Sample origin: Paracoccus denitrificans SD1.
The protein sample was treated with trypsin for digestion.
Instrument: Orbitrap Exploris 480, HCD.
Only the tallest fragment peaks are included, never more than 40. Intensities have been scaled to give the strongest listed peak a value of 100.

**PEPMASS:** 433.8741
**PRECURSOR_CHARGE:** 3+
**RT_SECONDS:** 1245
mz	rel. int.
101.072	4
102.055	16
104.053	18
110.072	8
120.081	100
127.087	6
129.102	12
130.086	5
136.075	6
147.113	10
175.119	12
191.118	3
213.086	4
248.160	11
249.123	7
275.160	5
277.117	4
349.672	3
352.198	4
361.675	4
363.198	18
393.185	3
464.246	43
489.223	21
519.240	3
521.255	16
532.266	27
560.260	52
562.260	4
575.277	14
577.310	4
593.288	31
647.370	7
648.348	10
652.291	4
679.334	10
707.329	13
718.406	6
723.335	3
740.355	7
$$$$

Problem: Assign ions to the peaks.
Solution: 175.119: y1 +R, 363.198: y3 +ST, 464.246: y4 +T, 593.288: y5 +E, 740.355: y6 +F, 489.223: b5, 560.260: b6 +A, 707.329: b7 +F, 575.277: y5-H2O, 723.335: y6-NH3, 361.675: y6-H2O^2+, 532.266: a6, 679.334: a7, 249.123: int(FE-CO), 277.117: int(FE), 102.055: imm(E), 104.053: imm(M), 120.081: imm(F)

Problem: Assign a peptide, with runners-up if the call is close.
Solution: RGMSGAFETSTR (firm, 99%)
Likely interfering peptide: GPTHIAAMGTDTK, 3+, precursor 433.88. Ions: 147.113: y1, 248.160: y2, 393.185: b4, 521.255: y5, 577.310: b6, 648.348: b7